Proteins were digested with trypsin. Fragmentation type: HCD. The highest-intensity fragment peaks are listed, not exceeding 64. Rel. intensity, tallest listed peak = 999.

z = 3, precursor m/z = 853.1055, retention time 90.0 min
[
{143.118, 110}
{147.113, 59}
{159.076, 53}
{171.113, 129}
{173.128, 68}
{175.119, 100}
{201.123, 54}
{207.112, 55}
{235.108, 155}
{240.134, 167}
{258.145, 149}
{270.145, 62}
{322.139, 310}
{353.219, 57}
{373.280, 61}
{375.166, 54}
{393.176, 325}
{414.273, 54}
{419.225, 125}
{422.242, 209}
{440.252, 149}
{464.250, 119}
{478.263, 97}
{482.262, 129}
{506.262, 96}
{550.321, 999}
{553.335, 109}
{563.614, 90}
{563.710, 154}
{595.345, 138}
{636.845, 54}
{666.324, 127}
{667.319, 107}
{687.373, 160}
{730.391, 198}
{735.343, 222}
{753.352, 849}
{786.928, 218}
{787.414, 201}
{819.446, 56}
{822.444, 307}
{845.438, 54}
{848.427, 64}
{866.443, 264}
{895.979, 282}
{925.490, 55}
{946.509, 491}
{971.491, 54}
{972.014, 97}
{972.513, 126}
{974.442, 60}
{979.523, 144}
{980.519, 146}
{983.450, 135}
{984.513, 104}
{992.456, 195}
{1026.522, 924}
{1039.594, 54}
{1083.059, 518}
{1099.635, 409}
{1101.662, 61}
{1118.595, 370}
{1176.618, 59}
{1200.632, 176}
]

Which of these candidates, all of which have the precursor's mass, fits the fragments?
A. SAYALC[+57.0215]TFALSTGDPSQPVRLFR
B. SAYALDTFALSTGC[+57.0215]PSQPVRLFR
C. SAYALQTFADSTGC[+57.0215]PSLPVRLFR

Choice A (SAYALC[+57.0215]TFALSTGDPSQPVRLFR). b and y ions with a match: 14 for A, 10 for B and 8 for C.

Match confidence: 0.90
Matched peaks:
b2	159.076
internal LS-CO	173.128
y1	175.119
internal LS	201.123
internal AY-CO	207.112
internal AY	235.108
b3	322.139
b4-H2O	375.166
b4	393.176
a5	478.263
b5	506.262
y9++	550.321
y13++	730.391
y14++	786.928
y15++	822.444
y16++	895.979
y17++	946.509
y18++	1026.522
y19++	1083.059
y9	1099.635